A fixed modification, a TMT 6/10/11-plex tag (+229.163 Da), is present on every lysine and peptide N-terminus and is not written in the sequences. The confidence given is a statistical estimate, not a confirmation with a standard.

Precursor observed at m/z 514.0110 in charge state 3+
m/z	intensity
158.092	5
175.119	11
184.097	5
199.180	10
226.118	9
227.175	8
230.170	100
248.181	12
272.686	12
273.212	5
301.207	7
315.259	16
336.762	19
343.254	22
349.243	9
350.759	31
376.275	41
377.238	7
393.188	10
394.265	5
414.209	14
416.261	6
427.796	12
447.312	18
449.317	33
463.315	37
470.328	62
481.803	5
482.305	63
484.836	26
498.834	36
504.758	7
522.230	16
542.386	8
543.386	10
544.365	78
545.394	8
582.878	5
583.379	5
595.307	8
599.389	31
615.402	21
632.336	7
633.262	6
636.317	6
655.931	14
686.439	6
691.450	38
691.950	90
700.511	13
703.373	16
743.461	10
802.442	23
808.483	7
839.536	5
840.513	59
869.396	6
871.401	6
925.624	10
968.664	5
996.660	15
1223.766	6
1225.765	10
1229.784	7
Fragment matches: 376.275 [y1 +K] | 447.312 [y2 +A] | 544.365 [y3 +P] | 272.686 [y3++] | 615.402 [y4 +A] | 686.439 [y5 +A] | 743.461 [y6 +G] | 840.513 [y7 +P] | 599.389 [y8++ +K] | 343.254 [b1 +I] | 700.511 [b2 +K] | 350.759 [b2++] | 427.796 [b4++ +PG] | 925.624 [b5 +A] | 463.315 [b5++] | 996.660 [b6 +A] | 498.834 [b6++] | 582.878 [b8++ +PA] | 315.259 [a1] | 968.664 [a6] | 226.118 [internal PGA] | 583.379 [internal KPGA] | 230.170 [tag ion]
What it could be: {"IKPGAAPAK": "confident"}
Chemical formula: C63[13C]12H129N14[15N]3O16
Calculated mass: 1539.0117 Da
Error: -0.3 ppm
Matched intensity: 49%
Cleavages seen: 8 of 8
Observed mass: 1539.011 Da

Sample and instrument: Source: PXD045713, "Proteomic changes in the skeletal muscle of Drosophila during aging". The sample was sourced from Drosophila melanogaster. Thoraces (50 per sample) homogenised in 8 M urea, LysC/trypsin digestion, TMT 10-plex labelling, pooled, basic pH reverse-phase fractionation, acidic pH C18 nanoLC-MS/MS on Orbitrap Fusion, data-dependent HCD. Proteolytic enzyme: trypsin. Peptides were fragmented with HCD and the spectra were recorded on Orbitrap Fusion.